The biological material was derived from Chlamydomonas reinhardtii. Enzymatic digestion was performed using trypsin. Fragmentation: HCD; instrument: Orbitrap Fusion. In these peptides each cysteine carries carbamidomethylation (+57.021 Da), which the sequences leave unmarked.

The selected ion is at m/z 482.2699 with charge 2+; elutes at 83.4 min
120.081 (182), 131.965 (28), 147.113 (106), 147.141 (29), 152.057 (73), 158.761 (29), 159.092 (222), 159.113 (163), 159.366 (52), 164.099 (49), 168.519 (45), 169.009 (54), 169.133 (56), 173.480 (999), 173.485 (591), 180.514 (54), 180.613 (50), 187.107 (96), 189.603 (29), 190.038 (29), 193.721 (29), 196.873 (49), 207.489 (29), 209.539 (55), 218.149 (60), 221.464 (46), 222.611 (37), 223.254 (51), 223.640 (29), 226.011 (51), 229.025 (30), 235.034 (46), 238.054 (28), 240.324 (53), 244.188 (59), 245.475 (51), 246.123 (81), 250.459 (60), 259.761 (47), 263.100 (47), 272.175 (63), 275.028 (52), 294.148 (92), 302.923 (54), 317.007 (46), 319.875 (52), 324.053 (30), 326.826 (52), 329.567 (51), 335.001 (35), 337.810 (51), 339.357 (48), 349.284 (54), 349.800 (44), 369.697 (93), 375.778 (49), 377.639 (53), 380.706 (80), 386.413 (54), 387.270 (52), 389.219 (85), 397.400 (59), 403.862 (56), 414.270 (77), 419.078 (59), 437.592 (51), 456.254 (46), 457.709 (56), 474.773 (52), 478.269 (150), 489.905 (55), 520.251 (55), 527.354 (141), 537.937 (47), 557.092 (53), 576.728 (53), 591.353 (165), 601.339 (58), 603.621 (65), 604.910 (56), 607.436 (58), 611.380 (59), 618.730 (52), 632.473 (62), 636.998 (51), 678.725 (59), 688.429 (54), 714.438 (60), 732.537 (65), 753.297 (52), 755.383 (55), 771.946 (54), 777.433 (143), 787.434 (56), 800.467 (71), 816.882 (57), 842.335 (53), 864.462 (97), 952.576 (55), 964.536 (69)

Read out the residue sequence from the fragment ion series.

At charge 2+, a precursor m/z of 482.2699 gives a neutral mass of 962.525 Da.

y series, C-terminal residue first, counted from water plus a proton (19.018):
y1 147.113: +128.095 = K
y2 294.148: +147.035 = M(+15.99)
y4 478.269: +184.121 = perhaps A + L/I (order unknown)
y5 591.353: +113.084 = L/I
y6 777.433: +186.080 = W
y7 864.462: +87.029 = S
Mass difference, last y ion to MH+: 99.07 = V

So far the sequence reads VSWL[gap 184.121]M[+15.9949]K, with masses in place of the unread parts. Mass does not tell L from I, so L stands for either.

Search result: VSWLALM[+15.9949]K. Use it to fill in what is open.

184.121 = AL (calculated 184.121)
Total: 962.526 Da calculated, 962.525 Da from the precursor.

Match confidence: 0.99
Annotated peaks: 147.11 y1 | 159.09 immonium W | 159.11 a2 | 187.11 b2 | 294.15 y2 | 380.71 y6-NH3++ | 389.22 y6++ | 414.27 y4-CH4SO | 478.27 y4 | 527.35 y5-CH4SO | 591.35 y5 | 777.43 y6 | 800.47 y7-CH4SO | 864.46 y7